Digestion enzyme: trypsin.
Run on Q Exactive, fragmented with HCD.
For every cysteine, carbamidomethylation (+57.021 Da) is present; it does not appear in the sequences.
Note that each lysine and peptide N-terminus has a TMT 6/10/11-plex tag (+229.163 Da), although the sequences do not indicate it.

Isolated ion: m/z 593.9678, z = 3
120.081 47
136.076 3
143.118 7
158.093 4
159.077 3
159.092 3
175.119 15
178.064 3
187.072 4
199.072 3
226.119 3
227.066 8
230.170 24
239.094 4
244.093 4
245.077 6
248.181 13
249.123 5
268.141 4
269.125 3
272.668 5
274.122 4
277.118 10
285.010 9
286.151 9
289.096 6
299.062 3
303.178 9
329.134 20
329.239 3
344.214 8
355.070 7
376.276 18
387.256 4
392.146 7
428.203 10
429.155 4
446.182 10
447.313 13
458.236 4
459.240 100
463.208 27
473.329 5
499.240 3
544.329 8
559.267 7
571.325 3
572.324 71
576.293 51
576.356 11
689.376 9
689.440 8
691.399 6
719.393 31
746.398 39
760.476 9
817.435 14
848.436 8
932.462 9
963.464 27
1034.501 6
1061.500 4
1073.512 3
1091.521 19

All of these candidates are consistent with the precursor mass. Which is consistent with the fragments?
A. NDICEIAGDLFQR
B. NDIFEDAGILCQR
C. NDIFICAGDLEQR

Option: B; peptide: NDIFEDAGILCQR. How many b and y ions match? 5 for A, 17 for B and 7 for C.

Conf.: 99%
Assignments: y1 +R at 175.119 | y2 +Q at 303.178 | y3 +C at 463.208 | y4 +L at 576.293 | y5 +I at 689.376 | y6 +G at 746.398 | y7 +A at 817.435 | y8 +D at 932.462 | y9 +E at 1061.500 | b1 +N at 344.214 | b2 +D at 459.240 | b3 +I at 572.324 | b4 +F at 719.393 | b5 +E at 848.436 | b6 +D at 963.464 | b7 +A at 1034.501 | b8 +G at 1091.521 | y1-NH3 at 158.093 | y2-NH3 at 286.151 | y3-NH3 at 446.182 | y4-NH3 at 559.267 | b8-H2O at 1073.512 | a3 at 544.329 | a4 at 691.399 | int DA-CO at 159.077 | int DA at 187.072 | int ED-H2O at 227.066 | int DAG at 244.093 | int ED at 245.077 | int FE-CO at 249.123 | int LC at 274.122 | int FE at 277.118 | int CQ at 289.096 | int FED at 392.146 | immonium F at 120.081 | cleaved tag at 230.170